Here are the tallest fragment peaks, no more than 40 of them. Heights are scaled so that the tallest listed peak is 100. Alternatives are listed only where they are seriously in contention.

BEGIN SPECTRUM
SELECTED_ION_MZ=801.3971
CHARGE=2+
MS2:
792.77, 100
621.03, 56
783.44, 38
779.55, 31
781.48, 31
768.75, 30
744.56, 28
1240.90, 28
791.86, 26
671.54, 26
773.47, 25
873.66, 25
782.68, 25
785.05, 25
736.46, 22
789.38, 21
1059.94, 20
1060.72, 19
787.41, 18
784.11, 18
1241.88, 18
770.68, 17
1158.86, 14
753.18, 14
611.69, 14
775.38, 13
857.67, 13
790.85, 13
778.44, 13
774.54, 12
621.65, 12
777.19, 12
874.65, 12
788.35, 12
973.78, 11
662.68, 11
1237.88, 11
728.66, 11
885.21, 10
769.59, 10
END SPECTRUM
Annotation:
ion	m/z
y12^2	671.54
y11^2 or b11^2	621.03
p-H2O^2	792.77
Peptide: LFTPDEHDTALSQK (prob. 85%); none of these (prob. 15%)
PTMs: none; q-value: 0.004; Precursor neutral mass: 1600.780 Da; Order not fixed by the main ion series: L1-F2, T3-K14

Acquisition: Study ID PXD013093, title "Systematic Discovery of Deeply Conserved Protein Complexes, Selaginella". organism=Selaginella moellendorffii. The sample: run type: fraction series; material: green tissue; extract: native protein extract, size exclusion chromatography; fraction: SEC fraction 12. Digest: trypsin. MS/MS acquired on Orbitrap Fusion Lumos. Fragments were measured at unit resolution, so match them within 0.5 m/z.